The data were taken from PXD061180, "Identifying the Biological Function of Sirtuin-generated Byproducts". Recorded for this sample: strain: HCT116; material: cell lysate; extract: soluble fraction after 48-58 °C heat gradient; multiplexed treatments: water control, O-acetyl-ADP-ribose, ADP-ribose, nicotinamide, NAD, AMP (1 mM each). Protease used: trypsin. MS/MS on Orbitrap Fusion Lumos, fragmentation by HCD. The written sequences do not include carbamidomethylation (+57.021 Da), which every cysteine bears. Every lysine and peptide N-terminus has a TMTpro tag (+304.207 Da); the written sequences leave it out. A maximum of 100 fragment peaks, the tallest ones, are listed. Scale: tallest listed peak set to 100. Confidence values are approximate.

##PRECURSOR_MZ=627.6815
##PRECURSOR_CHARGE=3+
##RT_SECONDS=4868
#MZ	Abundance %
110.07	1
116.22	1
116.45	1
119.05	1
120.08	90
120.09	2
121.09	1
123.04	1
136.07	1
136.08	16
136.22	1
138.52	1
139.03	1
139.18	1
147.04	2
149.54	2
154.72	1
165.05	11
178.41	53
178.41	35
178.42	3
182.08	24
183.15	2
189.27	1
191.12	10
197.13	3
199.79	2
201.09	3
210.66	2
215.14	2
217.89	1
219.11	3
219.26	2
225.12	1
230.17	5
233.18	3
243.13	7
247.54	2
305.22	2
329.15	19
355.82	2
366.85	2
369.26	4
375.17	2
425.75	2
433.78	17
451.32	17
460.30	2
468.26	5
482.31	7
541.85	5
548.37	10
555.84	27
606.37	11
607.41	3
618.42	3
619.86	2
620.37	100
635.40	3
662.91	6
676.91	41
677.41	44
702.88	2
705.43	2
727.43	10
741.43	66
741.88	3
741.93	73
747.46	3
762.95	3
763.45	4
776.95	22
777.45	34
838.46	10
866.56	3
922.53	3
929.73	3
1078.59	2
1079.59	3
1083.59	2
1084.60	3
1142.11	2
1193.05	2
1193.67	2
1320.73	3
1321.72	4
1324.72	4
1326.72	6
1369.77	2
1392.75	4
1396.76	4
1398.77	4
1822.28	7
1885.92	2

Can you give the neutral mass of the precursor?
The value is 1880.023 Da, the product of (m/z − 1.00728) and 3.

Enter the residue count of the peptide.
The peptide has 10 residues.

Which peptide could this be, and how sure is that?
{"KEPFELEAFY": "almost certain, 99%"}

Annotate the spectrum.
120.08 → imm. F
136.08 → imm. Y
182.08 → y1
191.12 → int AF-CO
201.09 → int EA
215.14 → int EL-CO
219.11 → int AF
225.12 → int EL-H2O
243.13 → int EL
305.22 → intact tag
329.15 → y2
369.26 → b1++
433.78 → b2++
482.31 → b3++
555.84 → b4++
620.37 → b5++
676.91 → b6++
677.41 → b6++ isotope
741.43 → b7++
741.93 → b7++ isotope
776.95 → b8++
777.45 → b8++ isotope
866.56 → b2

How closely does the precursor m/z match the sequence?
m/z calculated: 627.6812. Resulting error: +0.5 ppm.